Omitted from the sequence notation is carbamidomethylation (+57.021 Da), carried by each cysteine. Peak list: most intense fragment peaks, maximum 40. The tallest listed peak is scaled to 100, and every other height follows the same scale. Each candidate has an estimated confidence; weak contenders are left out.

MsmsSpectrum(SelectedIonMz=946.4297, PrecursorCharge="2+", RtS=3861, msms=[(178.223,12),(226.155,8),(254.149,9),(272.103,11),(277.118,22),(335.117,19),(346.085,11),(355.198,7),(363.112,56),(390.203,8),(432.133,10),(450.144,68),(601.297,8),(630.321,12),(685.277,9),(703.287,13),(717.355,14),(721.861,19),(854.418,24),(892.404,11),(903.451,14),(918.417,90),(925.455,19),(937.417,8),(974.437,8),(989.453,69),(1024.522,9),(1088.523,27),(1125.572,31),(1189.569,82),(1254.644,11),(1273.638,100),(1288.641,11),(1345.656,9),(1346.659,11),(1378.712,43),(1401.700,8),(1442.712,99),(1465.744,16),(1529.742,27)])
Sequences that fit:
#1 CW[+15.9949]SPGVTVAPEM[+15.9949]CPIR | 60%
#2 CW[+15.9949]SPGVTVAPEMCP[+15.9949]IR | 15%
#3 CW[+15.9949]SPGVTVAP[+15.9949]EMCPIR | 15%
The peaks do not settle the modification site.
Precursor neutral mass: 1890.845 Da
Annotation for the leading candidate: 918.417 y7; 989.453 y8; 1088.523 y9; 1189.569 y10; 1288.641 y11; 1345.656 y12; 1442.712 y13; 721.861 y13²⁺; 1529.742 y14; 363.112 b2; 450.144 b3; 703.287 b6; 974.437 b9; 854.418 y7-CH4SO; 925.455 y8-CH4SO; 1024.522 y9-CH4SO; 1125.572 y10-CH4SO; 1378.712 y13-CH4SO; 1465.744 y14-CH4SO; 432.133 b3-H2O; 685.277 b6-H2O; 335.117 a2; 937.417 precursor-H2O²⁺; 254.149 PGV internal; 355.198 PGVT internal; 1346.659 y12 iso1

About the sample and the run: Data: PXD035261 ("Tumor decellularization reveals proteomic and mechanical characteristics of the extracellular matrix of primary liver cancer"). Taxon: Homo sapiens. Decellularized ECM scaffolds homogenized, reduced (DTT), alkylated (CAA), deglycosylated (PNGase F), trypsin digested in SDC, C18 stage-tip desalted; nanoLC-MS/MS on ReproSil C18, 90 min gradient, Orbitrap Fusion Lumos, positive mode, DDA with HCD. Protease for the digest: trypsin. Instrument: Orbitrap Fusion Lumos; fragmentation: HCD.